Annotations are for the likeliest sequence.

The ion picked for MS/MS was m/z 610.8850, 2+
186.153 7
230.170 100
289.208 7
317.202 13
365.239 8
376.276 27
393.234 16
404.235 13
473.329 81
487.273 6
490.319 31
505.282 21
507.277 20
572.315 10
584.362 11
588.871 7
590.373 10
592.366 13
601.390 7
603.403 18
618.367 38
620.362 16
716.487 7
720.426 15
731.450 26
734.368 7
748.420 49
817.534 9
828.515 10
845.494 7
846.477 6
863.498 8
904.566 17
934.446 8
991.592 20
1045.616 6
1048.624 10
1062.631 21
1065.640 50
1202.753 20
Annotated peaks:
376.276: y1+
490.319: y2+
603.403: y3+
716.487: y4+
817.534: y5+
904.566: y6+
317.202: b1+
404.235: b2+
505.282: b3+
618.367: b4+
731.450: b5+
845.494: b6+
487.273: b3-H2O+
289.208: a1+
590.373: a4+
230.170: intact tag
Matches:
1. [+229.1629]-SSTLINK[+229.1629], probability 0.99
Modifications: a TMT 6/10/11-plex tag on the N-terminus and a TMT 6/10/11-plex tag on K7; Chemical formula: C48[13C]8H99N11[15N]2O16; Theoretical neutral mass: 1219.7542 Da; Error: +1.0 ppm; Explained intensity: 45%; Cleavages seen: 6 of 6; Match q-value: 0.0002; Organism: Canis lupus; Residues whose order the peaks leave open: none

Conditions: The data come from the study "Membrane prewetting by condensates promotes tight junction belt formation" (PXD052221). Source species: Canis lupus familiaris. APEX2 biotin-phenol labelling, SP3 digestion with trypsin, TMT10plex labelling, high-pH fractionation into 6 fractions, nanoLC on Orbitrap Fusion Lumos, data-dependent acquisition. Sample details: strain: MDCK-II. enzyme=trypsin. Instrument | Orbitrap Fusion Lumos.